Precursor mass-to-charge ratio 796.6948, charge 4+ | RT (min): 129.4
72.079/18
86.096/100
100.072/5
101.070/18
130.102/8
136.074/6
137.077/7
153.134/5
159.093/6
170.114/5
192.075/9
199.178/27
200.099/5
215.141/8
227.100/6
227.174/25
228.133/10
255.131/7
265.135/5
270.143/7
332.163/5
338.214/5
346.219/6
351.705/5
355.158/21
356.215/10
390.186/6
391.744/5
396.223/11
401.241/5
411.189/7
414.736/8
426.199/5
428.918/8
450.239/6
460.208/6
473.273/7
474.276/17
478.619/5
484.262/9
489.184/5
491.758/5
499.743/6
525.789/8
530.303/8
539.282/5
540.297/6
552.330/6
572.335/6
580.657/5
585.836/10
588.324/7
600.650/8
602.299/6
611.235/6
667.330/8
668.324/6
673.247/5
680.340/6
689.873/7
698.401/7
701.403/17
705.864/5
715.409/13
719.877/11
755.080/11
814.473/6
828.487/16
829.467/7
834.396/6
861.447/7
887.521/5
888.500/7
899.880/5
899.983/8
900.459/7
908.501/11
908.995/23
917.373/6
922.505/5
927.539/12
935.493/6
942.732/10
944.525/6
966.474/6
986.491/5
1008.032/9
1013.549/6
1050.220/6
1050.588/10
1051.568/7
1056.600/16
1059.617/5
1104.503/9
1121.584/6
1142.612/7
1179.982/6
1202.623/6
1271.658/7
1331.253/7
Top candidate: LLEPVYLVEIQAPEQALGGIYSVLNQK(+43.01)R
Certainty: 0.90
Alternative assignments: none
Elemental formula: C145H235N37O43
Monoisotopic mass: 3182.7339 Da
Error: +5.1 ppm
Intensity explained: 46%
Backbone bonds with an ion: 15 of 27
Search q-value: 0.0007
Order not shown by the fragments: P4-V5, Q11-A12, P13-I20, S22-V23, K27-R28
Ion assignments:
ion	m/z
immonium L/I	86.096
a2	199.178
b2	227.174
y16++ isotope	908.995
immonium Q	101.070
immonium V	72.079
y3	474.276
y5	701.403
b7	828.487
b9	1056.600
b6	715.409
b8	927.539
y16++	908.501
y8	1050.588
b3	356.215
internal LGG	228.133
y18++	1008.032
y8++	525.789
y16-NH3++	899.983
y4	588.324
internal PVYL	473.273
b5	552.330
y2	346.219
y17-NH3++	935.493
immonium Y	136.074
internal PEQAL	539.282
internal QAPE	426.199
y7	887.521

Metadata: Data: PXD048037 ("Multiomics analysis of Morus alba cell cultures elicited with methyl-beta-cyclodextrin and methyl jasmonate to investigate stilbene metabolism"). The sample derives from Morus alba. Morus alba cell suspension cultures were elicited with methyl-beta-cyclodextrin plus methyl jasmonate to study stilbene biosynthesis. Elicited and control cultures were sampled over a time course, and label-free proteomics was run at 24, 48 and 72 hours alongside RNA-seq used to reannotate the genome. The sample: material: suspension culture cells; extract: total protein, phenol extraction, tryptic digest. Enzyme used for proteolysis: trypsin. Fragmentation by CID; spectra measured on 6550 iFunnel Q-TOF LC/MS.